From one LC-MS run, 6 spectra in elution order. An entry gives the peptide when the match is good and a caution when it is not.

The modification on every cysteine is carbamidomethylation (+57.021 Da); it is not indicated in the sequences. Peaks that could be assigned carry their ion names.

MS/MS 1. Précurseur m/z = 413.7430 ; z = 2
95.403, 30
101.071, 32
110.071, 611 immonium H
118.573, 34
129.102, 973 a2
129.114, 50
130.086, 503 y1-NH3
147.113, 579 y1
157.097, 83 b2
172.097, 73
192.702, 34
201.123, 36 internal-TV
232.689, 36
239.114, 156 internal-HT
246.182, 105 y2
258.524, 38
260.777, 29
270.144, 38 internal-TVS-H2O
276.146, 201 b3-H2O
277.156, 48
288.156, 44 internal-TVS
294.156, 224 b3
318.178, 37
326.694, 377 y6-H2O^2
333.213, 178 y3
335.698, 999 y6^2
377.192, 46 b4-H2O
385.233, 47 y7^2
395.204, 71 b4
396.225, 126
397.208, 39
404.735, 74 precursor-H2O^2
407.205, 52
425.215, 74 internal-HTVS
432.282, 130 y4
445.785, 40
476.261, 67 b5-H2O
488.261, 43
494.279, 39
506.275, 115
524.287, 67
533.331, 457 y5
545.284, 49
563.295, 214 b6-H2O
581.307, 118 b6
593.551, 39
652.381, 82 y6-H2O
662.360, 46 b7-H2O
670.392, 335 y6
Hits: {"GVHTVSVK": "firm"}

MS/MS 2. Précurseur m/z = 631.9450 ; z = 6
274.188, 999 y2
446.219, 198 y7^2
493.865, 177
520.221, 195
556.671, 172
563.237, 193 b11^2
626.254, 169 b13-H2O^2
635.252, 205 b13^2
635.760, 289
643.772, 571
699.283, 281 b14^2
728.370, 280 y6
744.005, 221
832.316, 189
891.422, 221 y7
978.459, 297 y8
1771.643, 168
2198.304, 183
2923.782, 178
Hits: {"ASEHSSSSHQSSGQSGQSSQHVQEQNTSYTHTDVR selected as M+1": "tentative", "ASEHSSSSHQSSGQSGQSSQHVQEQN[Deamidated]TSYTHTDVR": "speculative"}
Deamidation and a 13C precursor both add about 1 Da.

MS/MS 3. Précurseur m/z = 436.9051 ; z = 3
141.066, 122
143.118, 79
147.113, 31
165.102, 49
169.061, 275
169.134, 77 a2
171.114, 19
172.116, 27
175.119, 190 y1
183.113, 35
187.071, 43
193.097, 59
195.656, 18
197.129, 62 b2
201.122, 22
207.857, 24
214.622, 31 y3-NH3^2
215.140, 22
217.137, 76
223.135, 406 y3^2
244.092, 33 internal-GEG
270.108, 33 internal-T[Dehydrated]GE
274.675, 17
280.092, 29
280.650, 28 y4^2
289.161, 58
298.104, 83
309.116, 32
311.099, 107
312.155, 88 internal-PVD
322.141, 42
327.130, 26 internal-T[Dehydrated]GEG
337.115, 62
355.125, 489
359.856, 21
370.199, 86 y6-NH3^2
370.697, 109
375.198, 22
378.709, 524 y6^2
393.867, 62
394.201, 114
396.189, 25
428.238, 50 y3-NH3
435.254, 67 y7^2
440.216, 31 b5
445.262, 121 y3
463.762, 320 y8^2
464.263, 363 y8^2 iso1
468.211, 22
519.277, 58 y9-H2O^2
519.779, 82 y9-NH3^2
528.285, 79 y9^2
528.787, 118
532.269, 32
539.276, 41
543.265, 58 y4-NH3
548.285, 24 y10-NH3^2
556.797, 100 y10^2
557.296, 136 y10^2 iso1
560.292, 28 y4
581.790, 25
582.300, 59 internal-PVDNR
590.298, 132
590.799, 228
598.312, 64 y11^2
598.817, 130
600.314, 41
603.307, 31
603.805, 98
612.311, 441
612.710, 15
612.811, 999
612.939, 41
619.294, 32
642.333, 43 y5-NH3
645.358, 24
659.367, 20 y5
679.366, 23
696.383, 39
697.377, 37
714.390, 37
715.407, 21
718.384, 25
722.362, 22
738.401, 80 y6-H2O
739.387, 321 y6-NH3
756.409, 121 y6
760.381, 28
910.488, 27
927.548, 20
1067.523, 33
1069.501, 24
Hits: {"LT[Dehydrated]GEGLPVDNRR": "good"}

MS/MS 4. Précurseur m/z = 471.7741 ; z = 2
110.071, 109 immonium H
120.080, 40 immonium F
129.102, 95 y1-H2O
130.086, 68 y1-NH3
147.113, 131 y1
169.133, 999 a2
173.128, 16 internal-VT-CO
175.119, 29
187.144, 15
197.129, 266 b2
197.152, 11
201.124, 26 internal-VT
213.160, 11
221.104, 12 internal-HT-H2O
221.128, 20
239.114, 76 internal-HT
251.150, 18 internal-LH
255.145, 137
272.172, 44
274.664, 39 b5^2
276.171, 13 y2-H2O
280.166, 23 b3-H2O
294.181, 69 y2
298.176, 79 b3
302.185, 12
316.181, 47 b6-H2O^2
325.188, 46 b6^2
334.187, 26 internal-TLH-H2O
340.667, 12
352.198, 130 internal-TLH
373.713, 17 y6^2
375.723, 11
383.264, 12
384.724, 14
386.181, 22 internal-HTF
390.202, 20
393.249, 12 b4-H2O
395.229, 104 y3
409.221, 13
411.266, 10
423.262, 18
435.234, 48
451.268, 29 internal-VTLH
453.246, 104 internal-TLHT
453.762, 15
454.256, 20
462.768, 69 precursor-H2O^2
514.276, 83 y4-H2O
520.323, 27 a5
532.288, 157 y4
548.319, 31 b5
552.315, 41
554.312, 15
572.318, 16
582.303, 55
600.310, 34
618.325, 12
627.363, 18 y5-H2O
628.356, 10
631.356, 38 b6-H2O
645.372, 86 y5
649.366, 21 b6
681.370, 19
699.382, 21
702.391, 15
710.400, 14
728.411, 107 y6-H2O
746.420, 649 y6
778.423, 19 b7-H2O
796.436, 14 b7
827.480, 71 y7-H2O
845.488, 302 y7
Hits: {"PVTLHTFK": "firm"}

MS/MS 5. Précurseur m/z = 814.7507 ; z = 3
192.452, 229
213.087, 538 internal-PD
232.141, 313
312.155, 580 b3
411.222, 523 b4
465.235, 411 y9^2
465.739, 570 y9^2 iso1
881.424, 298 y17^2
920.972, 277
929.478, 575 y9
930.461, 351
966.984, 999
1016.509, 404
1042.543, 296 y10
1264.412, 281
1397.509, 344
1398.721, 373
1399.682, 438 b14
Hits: {"VPDVVAVEPHPDSGLPPTGEVSSR selected as M+1": "tentative"}

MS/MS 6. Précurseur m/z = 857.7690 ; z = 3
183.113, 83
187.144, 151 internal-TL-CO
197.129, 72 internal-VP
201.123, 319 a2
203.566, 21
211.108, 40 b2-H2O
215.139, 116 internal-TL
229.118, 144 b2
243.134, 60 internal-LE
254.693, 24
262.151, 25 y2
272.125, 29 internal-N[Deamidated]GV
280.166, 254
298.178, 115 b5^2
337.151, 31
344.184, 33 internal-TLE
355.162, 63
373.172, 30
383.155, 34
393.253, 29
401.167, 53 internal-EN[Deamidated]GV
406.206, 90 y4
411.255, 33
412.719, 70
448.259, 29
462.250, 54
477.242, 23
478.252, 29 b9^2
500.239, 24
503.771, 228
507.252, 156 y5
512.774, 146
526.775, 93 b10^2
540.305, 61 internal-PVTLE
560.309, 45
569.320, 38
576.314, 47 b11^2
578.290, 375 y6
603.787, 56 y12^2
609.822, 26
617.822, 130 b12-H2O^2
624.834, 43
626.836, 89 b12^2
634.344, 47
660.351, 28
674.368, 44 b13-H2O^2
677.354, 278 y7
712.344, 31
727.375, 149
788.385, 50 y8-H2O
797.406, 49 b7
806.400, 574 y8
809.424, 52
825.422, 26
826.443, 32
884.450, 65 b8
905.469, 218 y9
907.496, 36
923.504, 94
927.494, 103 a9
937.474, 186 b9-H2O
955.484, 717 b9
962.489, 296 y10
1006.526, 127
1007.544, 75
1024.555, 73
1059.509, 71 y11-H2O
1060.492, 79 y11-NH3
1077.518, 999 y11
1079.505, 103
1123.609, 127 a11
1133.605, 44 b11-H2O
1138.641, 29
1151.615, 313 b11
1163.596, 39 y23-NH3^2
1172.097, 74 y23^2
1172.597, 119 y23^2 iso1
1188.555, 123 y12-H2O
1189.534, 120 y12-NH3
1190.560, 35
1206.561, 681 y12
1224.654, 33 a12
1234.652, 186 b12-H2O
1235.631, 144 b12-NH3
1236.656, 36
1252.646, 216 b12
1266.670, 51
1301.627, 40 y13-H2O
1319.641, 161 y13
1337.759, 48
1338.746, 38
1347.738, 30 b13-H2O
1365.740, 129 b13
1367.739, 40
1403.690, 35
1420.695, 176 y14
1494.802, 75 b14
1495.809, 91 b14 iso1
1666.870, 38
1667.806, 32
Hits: {"EVPIRSDSAPVTLEN[Deamidated]GVEVATGSSR": "firm"}

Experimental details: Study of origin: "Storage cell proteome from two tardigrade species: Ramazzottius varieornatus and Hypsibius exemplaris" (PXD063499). Species in the dataset: Ramazzottius varieornatus and Hypsibius exemplaris. Two tardigrade species with different desiccation tolerance were compared by proteomics of their isolated storage cells, aiming to identify protein differences that could explain the tolerance disparity. Storage cells were isolated from starved adult animals of each species. Sample details: material: storage cells; treatment: starved 48 h. Proteins were proteolysed with trypsin. The spectra come from Orbitrap Exploris 480, and fragmentation was by HCD.